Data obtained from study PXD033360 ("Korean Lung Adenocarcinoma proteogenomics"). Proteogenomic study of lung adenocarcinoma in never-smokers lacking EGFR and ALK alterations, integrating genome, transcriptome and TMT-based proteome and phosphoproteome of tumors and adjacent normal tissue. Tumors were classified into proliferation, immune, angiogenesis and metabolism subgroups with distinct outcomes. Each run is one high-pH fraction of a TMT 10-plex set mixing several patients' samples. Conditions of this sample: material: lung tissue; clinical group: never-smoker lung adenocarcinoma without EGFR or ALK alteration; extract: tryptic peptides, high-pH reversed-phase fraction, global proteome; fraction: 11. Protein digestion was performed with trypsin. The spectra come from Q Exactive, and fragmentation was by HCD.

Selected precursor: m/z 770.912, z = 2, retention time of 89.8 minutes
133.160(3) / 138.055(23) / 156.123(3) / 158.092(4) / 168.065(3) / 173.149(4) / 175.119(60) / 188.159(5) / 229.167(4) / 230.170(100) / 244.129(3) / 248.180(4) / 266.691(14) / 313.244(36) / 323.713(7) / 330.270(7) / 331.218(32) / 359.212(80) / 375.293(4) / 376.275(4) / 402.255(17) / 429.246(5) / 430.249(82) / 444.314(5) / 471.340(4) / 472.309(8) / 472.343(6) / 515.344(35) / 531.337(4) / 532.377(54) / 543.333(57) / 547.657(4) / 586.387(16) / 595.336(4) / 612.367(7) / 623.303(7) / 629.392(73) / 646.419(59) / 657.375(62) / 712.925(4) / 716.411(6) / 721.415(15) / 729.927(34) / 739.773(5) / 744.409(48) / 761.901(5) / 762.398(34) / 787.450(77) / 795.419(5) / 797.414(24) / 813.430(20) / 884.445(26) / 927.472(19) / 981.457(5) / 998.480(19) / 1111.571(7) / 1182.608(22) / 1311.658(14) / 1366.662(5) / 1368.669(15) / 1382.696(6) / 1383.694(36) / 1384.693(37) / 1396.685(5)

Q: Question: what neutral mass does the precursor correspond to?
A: 1539.809 Da; that is (m/z − 1.00728) times 2.

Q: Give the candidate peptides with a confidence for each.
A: (+229.16)-EALNSC(+47.98)NK(+229.16)R (90%)

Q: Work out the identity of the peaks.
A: 175.12 y1+; 532.38 y2+; 646.42 y3+; 797.41 y4+; 884.45 y5+; 998.48 y6+; 1111.57 y7+; 1182.61 y8+; 359.21 b1+; 430.25 b2+; 543.33 b3+; 657.38 b4+; 744.41 b5+; 158.09 y1-NH3+; 629.39 y3-NH3+; 981.46 y6-NH3+; 331.22 a1+; 402.26 a2+; 716.41 a5+; 761.90 prec-H2O++; 762.40 prec-NH3++; 444.31 int. NK(+229.16)-CO; 472.31 int. NK(+229.16); 623.30 int. C(+47.98)NK(+229.16); 230.17 cleaved tag

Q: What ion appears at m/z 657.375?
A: m/z 657.375, ion b4+, the first 4 residues (EALN), charge 1+.

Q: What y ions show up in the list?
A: y1, y2, y3, y4, y5, y6, y7 and y8.